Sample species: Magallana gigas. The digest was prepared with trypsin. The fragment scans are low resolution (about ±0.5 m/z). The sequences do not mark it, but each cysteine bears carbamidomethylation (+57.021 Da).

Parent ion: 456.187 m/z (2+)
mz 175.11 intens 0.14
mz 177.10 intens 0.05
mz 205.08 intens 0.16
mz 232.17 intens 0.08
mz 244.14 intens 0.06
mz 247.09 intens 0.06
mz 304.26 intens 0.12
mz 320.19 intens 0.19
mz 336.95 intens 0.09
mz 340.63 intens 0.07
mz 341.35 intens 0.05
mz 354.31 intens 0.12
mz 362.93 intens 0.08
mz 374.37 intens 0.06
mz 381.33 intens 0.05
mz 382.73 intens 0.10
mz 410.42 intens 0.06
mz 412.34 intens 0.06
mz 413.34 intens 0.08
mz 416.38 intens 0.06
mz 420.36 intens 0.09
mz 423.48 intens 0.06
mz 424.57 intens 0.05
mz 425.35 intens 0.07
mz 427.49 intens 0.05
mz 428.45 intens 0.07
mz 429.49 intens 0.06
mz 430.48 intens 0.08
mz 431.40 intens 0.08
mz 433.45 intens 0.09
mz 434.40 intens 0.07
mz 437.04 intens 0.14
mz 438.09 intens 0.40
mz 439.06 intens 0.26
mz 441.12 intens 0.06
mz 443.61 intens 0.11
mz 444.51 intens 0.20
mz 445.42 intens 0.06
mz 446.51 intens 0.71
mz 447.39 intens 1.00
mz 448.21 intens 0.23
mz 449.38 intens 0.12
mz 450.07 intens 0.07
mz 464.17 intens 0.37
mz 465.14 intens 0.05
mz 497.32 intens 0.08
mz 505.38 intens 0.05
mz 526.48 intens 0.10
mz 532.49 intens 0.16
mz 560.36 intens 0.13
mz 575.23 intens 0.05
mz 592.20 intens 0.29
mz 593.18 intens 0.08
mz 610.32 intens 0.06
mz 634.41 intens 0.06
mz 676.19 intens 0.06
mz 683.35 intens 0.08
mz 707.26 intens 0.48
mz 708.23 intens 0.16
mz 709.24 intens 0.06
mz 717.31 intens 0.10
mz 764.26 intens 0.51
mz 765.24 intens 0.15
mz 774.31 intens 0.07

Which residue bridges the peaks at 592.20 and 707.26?
A residue mass of 115.03, that of aspartate (D), matches the observed gap of 115.06.

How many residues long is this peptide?
7 amino acid residues.

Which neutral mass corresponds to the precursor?
The value is 910.359 Da, the product of (m/z − 1.00728) and 2.

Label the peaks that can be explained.
175.11: y1 +R | 304.26: y2 +E | 464.17: y3 +C | 592.20: y4 +Q | 707.26: y5 +D | 354.31: y5^2 | 764.26: y6 +G | 382.73: y6^2 | 205.08: b2 +FG | 320.19: b3 +D | 575.23: y4-NH3 | 177.10: a2 | 447.39: precursor-H2O^2 | 465.14: y3 isotope | 593.18: y4 isotope | 708.23: y5 isotope | 765.24: y6 isotope

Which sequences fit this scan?
FGDQCER [0.99]

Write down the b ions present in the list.
b2 and b3.

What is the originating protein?
Deleted in malignant brain tumors 1 protein (A0A8W8NNA0), residues 2235 to 2241 (not unique: other genes encoding it, 1).

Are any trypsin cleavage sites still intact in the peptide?
None.